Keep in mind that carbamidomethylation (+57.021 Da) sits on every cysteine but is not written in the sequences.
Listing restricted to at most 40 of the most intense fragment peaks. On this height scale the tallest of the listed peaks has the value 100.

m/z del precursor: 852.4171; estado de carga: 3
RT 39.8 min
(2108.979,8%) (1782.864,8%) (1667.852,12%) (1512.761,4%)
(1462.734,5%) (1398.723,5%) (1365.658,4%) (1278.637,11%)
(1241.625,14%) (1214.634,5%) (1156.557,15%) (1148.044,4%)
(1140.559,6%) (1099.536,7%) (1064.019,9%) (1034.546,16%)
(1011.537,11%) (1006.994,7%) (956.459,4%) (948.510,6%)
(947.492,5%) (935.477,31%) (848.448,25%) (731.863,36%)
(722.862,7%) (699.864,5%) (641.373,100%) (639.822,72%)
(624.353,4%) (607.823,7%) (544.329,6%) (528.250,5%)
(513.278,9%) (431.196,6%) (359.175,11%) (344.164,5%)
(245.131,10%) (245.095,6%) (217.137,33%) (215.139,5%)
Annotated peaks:
ion	m/z
y5	544.329
y6	641.373
y9	1011.537
y11	1241.625
y16	1667.852
y17	1782.864
b2	245.131
b3	359.175
b20	2108.979
y6-NH3	624.353
a2	217.137
Sequences that fit: {"MLNANTQDGVNGVTECPIPPGSRK": "90%"}
Bond coverage: 9 of 23
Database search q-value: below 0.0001
Protein match: laccase (SMACR_08663, A0A8S8ZMV0)
Protein's organism: Sordaria macrospora

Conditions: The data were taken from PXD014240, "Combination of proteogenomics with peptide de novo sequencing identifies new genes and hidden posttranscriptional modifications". Derived from Sordaria macrospora. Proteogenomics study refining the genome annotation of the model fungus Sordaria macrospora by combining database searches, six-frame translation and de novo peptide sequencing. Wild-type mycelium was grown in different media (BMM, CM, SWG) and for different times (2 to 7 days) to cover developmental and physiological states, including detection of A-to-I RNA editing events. Sample conditions: strain: R19027 (wild type); genotype: wild type; genome: PRJNA391581; material: mycelium; time: 7 days; medium: BMM liquid medium; method: trypsin digestion, pH 8. For digestion, trypsin was used.